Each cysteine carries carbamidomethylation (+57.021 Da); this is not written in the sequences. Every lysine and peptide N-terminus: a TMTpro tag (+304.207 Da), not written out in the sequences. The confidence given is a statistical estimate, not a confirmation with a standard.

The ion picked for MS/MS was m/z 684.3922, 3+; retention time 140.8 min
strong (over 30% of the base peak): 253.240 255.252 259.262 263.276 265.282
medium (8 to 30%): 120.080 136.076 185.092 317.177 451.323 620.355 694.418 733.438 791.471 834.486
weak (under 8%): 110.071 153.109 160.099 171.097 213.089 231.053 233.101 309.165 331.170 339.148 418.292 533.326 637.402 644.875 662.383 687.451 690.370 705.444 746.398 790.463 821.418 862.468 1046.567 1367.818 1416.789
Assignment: LDSITPDITPGWK
Confidence: 0.99
Modified residues: only the fixed ones; Molecular formula: C82[13C]14H153N17[15N]4O27; Calculated monoisotopic mass: 2050.1596 Da; Share of listed intensity explained: 17%; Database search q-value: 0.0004; Cleavage: one end was not made by the enzyme
Fragment ions: 418.292 -> b1, 451.323 -> y1, 533.326 -> b2, 620.355 -> b3, 637.402 -> y2, 694.418 -> y3, 705.444 -> a4, 733.438 -> b4, 791.471 -> y4, 834.486 -> b5, 1046.567 -> b7

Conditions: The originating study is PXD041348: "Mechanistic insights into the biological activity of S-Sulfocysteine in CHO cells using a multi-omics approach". The sample analysed here came from Cricetulus griseus. Sample details: run type: fraction series; strain: CHO-K1 GS; material: cells; extract: tryptic peptides, high pH reversed-phase fraction; fraction: fraction 3. Digestion of the proteins employed trypsin. Instrument: timsTOF Pro.